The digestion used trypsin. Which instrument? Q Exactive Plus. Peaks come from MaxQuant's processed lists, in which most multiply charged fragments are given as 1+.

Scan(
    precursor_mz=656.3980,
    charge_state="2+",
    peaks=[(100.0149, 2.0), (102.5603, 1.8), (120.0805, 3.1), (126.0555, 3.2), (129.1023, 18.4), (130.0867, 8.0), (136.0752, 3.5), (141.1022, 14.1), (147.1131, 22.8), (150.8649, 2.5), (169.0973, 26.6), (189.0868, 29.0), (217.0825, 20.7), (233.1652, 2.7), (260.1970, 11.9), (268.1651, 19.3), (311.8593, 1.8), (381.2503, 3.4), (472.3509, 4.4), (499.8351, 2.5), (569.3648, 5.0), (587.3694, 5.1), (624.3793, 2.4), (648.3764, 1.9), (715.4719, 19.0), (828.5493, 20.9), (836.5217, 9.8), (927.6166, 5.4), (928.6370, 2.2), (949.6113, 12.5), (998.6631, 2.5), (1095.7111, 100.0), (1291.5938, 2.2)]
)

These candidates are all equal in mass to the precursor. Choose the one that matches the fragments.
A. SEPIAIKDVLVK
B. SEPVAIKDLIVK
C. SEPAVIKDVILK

C

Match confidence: 99%
Fragment matches: 129.1023 -> y1-H2O, 130.0867 -> y1-NH3, 141.1022 -> PA-CO internal, 147.1131 -> y1, 169.0973 -> PA internal, 189.0868 -> a2, 217.0825 -> b2, 260.1970 -> y2, 268.1651 -> PAV internal, 381.2503 -> PAVI internal, 472.3509 -> y4, 499.8351 -> y9^2+, 569.3648 -> y5-H2O, 587.3694 -> y5, 715.4719 -> y6, 828.5493 -> y7, 927.6166 -> y8, 998.6631 -> y9, 1095.7111 -> y10